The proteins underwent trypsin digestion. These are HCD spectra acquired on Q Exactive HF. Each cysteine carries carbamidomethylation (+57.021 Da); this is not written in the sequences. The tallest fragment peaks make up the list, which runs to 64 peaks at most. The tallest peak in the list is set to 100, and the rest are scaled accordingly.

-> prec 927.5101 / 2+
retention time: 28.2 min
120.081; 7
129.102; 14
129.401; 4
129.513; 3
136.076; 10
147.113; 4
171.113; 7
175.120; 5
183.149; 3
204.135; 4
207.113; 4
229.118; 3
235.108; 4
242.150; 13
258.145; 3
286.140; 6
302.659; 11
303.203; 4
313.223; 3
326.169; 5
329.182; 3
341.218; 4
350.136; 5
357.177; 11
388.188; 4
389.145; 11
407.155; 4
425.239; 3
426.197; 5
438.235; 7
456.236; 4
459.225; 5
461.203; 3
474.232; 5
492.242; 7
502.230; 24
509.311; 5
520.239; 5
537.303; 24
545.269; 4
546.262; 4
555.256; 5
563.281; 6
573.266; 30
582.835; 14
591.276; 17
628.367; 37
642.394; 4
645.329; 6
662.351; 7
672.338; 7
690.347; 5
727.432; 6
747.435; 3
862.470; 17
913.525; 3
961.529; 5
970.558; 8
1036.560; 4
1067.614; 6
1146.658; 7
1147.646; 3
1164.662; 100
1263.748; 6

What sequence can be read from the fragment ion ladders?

Neutral precursor mass: 1853.006 Da, from m/z 927.5101 at charge 2+.

y ladder, read from the C-terminal end, beginning with water plus a proton (19.018):
y1 147.113: +128.095 = K
y2 204.135: +57.022 = G
y3 303.203: +99.068 = V
y 628.367: +325.164 = a gap (residues unknown)
y 727.432: +99.065 = V
y 913.525: +186.093 = a gap consistent with W, or S + V
y 970.558: +57.033 = G
y 1067.614: +97.056 = P
y 1164.662: +97.048 = P
y 1263.748: +99.086 = V
Step from the final y ion to the whole peptide (MH+): 590.26 = a gap (residues unknown)

Stepping through the b ions from the N-terminus, beginning from a proton (1.007):
b2 235.108: +234.101 = a gap consistent with A + Y, or F + S, or H + P
b3 350.136: +115.028 = D
b4 407.155: +57.019 = G
b5 520.239: +113.084 = L/I
b6 591.276: +71.037 = A
b7 690.347: +99.071 = V

Putting the steps together: [234.101]DGLAVPPG[186.093]V[325.164]VGK. This is not a full sequence. L is written for L/I.

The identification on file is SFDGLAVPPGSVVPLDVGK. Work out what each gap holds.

234.101 = SF (calculated 234.100)
186.093 = SV (calculated 186.100)
325.164 = PLD (calculated 325.164)
Calculated mass 1852.993 Da; observed 1853.006 Da.

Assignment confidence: 99%
Labelled peaks: 147.113 y1, 204.135 y2, 303.203 y3, 628.367 y6, 727.432 y7, 913.525 y9, 970.558 y10, 1067.614 y11, 1164.662 y12, 582.835 y12^2+, 1263.748 y13, 235.108 b2, 350.136 b3, 407.155 b4, 520.239 b5, 591.276 b6, 690.347 b7, 129.102 y1-H2O, 1146.658 y12-H2O, 1147.646 y12-NH3, 389.145 b4-H2O, 502.230 b5-H2O, 573.266 b6-H2O, 672.338 b7-H2O, 207.113 a2, 492.242 a5, 563.281 a6, 662.351 a7, 171.113 internal GL, 229.118 internal LD, 242.150 internal GLA, 286.140 internal DGL, 326.169 internal PLD, 341.218 internal GLAV, 357.177 internal DGLA, 425.239 internal VPLD, 438.235 internal PPGSV, 537.303 internal PPGSVV, 120.081 immonium F